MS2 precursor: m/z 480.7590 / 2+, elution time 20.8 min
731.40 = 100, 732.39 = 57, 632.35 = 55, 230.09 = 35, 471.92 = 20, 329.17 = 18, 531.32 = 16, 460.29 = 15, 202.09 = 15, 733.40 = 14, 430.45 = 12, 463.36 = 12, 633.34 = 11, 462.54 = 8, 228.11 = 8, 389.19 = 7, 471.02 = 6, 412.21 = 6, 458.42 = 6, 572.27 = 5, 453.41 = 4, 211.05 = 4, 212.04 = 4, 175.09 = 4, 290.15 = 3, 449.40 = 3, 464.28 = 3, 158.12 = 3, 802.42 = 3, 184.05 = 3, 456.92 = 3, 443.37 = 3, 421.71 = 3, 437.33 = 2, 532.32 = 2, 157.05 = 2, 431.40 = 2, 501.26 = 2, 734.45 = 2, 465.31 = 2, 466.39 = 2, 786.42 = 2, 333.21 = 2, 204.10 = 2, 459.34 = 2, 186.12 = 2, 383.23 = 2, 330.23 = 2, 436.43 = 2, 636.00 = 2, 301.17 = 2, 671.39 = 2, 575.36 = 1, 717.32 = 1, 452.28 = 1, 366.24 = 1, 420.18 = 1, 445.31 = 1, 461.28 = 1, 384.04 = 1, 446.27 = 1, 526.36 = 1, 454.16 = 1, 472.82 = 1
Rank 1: [Carbamidomethyl]-TAVTAAVDR
Posterior probability: 0.85
Could also be: anything else, probability 0.15
Modifications: carbamidomethylation on the N-terminus
Monoisotopic mass: 959.5036 Da
Precursor error: -0.2 ppm
Protein match: UPF0603 protein Rv2345 (Rv2345, P9WFJ5)
Position in protein: 49-57
Precursor neutral mass: 959.503 Da
Fragment ions:
157.05 y1-H2O
158.12 y1-NH3
175.09 y1
202.09 a2
230.09 b2
290.15 y2
329.17 b3
389.19 y3
412.21 b4-H2O
460.29 y4
461.28 y4 M+1
471.92 prec-H2O^2
501.26 b5
531.32 y5
532.32 y5 M+1
572.27 b6
632.35 y6
633.34 y6 M+1
731.40 y7
732.39 y7 M+1
802.42 y8

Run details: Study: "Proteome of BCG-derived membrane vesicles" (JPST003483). The analysed material came from Mycobacterium tuberculosis variant bovis BCG. Sample conditions: strain: BCG; material: membrane vesicles; extract: SDS-PAGE in-gel tryptic digest. Protein cleavage by trypsin. MS used: LTQ Orbitrap Velos Pro. MS2 resolution: low (0.5 m/z tolerance).